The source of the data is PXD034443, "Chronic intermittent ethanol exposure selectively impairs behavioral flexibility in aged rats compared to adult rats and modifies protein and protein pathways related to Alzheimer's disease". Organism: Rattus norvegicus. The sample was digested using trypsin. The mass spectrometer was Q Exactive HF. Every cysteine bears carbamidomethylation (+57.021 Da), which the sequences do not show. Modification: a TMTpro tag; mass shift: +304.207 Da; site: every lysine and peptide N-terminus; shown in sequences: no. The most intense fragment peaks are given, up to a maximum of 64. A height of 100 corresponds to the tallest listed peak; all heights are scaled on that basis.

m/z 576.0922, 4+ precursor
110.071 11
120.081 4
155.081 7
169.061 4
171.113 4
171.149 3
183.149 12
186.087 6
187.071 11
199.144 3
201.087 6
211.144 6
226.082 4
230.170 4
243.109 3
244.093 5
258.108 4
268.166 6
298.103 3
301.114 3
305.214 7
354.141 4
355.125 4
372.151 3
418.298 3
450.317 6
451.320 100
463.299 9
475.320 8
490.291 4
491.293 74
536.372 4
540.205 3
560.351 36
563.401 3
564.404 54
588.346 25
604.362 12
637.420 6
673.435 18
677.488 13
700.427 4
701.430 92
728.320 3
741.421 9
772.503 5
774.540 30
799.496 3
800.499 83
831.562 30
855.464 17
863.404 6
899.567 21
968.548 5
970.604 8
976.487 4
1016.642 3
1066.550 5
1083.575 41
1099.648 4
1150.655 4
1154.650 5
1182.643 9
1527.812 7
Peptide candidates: {"WPIVVAEGEGQGPLIK": "99%"}
Modifications: only the fixed ones
Molecular formula: C95[13C]14H175N21[15N]4O28
Species: Rattus norvegicus
Observed mass: 2300.340 Da
Labelled peaks: {"451.320": "y1", "701.430": "b3", "800.499": "b4", "491.293": "b1", "564.404": "y2", "560.351": "a2", "774.540": "y4", "831.562": "y5", "588.346": "b2", "899.567": "b5", "673.435": "a3", "677.488": "y3", "183.149": "int. PI-CO", "187.071": "int. EG", "463.299": "a1", "970.604": "b6", "155.081": "int. GP", "1527.812": "b12", "305.214": "whole tag", "211.144": "int. PI", "268.166": "int. GPL", "186.087": "int. GQ", "201.087": "int. AE", "772.503": "a4", "244.093": "int. GEG", "171.113": "int. VA", "169.061": "int. EG-H2O", "258.108": "int. AEG", "226.082": "int. GEG-H2O", "1099.648": "b7", "1016.642": "y7", "199.144": "int. VV", "171.149": "int. VV-CO", "372.151": "int. GEGQ", "243.109": "int. GQG"}